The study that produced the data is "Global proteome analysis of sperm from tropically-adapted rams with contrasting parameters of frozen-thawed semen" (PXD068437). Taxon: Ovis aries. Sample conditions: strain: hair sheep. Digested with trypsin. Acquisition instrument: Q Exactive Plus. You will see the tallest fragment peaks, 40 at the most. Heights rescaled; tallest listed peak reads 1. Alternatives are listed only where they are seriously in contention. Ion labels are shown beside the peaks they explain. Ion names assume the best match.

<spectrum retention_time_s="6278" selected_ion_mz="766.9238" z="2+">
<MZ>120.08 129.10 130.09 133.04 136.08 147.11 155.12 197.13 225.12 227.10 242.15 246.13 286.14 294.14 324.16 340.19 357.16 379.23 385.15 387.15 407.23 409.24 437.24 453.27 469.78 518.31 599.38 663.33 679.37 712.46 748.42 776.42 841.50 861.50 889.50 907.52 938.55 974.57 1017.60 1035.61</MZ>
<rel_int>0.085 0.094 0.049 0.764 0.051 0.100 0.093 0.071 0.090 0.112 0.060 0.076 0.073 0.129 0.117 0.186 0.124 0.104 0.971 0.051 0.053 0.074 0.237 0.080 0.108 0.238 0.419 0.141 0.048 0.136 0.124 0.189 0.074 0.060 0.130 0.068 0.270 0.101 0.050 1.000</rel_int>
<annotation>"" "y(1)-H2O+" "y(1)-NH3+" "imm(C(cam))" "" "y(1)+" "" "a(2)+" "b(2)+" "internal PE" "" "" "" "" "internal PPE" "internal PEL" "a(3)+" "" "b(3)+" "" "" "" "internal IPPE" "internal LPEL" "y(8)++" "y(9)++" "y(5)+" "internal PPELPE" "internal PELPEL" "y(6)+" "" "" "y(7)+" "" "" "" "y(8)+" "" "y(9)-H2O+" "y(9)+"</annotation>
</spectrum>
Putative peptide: (-17.03)-QIC(+57.02)IPPELPELLK
Confidence: very strong
Mods: cyclisation to pyroglutamate on the N-terminus and carbamidomethylation on C3; Chemical formula: C71H117N15O20S; Theoretical neutral mass: 1531.8320 Da; Precursor mass error: +0.7 ppm; Explained intensity: 78%; Cleavages seen: 8 of 12; From protein: Coiled-coil domain-containing protein 14 (JEQ12_001430, A0A836D8K0); Position in protein: 7-19